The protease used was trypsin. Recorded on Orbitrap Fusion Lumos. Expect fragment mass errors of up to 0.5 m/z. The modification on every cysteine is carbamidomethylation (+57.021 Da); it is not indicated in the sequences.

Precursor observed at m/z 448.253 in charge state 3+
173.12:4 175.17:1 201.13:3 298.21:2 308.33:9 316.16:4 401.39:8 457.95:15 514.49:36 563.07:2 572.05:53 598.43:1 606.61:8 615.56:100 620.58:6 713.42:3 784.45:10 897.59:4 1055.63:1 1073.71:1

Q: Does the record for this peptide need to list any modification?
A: No, there is none to report.

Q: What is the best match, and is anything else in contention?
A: LSDLIADRVNAR (confident, 99%)

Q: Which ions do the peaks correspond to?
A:
175.17 → y1
308.33 → y5++
401.39 → y7++
457.95 → y8++
514.49 → y9++
572.05 → y10++
201.13 → b2
316.16 → b3
713.42 → y6-NH3
784.45 → y7-NH3
897.59 → y8-NH3
606.61 → y11-H2O++
173.12 → a2
615.56 → y11++ or y5

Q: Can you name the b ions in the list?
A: b2 and b3.

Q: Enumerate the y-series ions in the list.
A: y1, y5, y7, y8, y9 and y10.

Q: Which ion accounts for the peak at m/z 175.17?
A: The peak at m/z 175.17 belongs to y1, i.e. the last residue (R), charge 1+.

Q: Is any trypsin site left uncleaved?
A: 1, C-terminal to R8.